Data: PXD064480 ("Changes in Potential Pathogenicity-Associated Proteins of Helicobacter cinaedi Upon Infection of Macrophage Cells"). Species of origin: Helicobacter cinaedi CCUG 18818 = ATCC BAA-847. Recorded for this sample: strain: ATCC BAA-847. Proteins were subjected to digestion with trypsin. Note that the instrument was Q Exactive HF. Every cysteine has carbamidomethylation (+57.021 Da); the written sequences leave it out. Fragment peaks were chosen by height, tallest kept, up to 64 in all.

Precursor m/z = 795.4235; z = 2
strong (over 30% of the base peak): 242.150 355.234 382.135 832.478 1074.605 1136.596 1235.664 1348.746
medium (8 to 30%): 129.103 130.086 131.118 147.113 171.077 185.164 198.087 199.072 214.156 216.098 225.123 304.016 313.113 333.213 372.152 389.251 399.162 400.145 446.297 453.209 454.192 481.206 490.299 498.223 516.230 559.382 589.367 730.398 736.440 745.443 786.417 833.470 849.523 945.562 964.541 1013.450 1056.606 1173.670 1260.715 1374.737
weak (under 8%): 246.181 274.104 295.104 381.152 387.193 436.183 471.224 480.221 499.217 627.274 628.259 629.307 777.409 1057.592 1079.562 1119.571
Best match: QSNSVELSGEILSVK
Est. probability: 99%
Formula: C67H116N18O26; Explained intensity: 40%; Bond coverage: 12 of 14; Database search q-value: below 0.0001; Stretches of unproven order: Q1-S2, G9-E10
Interpreted peaks: {"y1-H2O": 129.10, "y1-NH3": 130.09, "y1": 147.11, "b2-H2O": 198.09, "b2-NH3": 199.07, "b2": 216.10, "y2": 246.18, "int. SGE": 274.10, "b3-NH3": 313.11, "y3": 333.21, "b4-H2O": 399.16, "b4-NH3": 400.15, "y4": 446.30, "b5-NH3": 499.22, "y5": 559.38, "b6-H2O": 627.27, "b6-NH3": 628.26, "y7": 745.44, "precursor-H2O^2+": 786.42, "y8": 832.48, "y9": 945.56, "b10-H2O": 1013.45, "y10": 1074.61, "y11": 1173.67, "y12": 1260.72, "y13": 1374.74}
Probably co-isolated: IQLVGDDLFVTNKK (2+, m/z 795.45): b2 242.15, b3 355.23, y3 389.25, y4 490.30, y5 589.37, y6 736.44, y7 849.52, y8 964.54, y10 1136.60, y11 1235.66, y12 1348.75